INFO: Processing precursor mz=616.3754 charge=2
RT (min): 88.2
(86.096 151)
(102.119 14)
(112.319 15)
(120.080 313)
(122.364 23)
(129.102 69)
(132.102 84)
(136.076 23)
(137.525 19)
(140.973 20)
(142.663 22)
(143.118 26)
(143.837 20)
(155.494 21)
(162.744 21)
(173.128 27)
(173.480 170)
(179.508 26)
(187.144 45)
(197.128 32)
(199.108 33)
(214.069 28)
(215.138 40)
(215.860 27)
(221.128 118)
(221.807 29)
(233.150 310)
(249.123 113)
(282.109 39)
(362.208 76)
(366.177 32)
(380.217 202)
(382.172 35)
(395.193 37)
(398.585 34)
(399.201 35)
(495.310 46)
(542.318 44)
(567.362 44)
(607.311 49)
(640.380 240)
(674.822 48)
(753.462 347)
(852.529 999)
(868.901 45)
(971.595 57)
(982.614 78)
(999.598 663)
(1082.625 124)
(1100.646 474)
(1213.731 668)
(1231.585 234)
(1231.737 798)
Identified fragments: [(132.10, "y1 +L"), (233.15, "y2 +T"), (380.22, "y3 +F"), (640.38, "b6"), (753.46, "b7 +L"), (852.53, "b8 +V"), (999.60, "b9 +F"), (1100.65, "b10 +T"), (215.14, "y2-H2O"), (362.21, "y3-H2O"), (542.32, "b10-NH3(2+)"), (1231.74, "p"), (221.13, "internal FT-CO"), (249.12, "internal FT"), (399.20, "internal NGQV"), (86.10, "imm L/I"), (120.08, "imm F")]
Sequence: KLNGQVLVFTL
Confidence in the match: 99%
Other possibilities: none close
Modifications: none
Intensity explained: 69%
Cleavages seen: 5 of 10
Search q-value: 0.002
From protein: Splicing factor 3A subunit 1 (SF3A1, Q15459)
Residues: 721-731
Protein's organism: Homo sapiens
Neutral mass: 1230.736 Da
Residues the ladder does not order: K1-V6

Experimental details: Biological source: Homo sapiens. Conditions of this sample: run type: fraction series; strain: SK-N-MC expressing HLA-A*02:01; material: cells; health: Ewing sarcoma; treatment: untreated; extract: HLA class I peptides (bb7.2 immunoprecipitation); fraction: 8. Note that the peptides were measured with no protease digestion. The measurements were made on Orbitrap Fusion.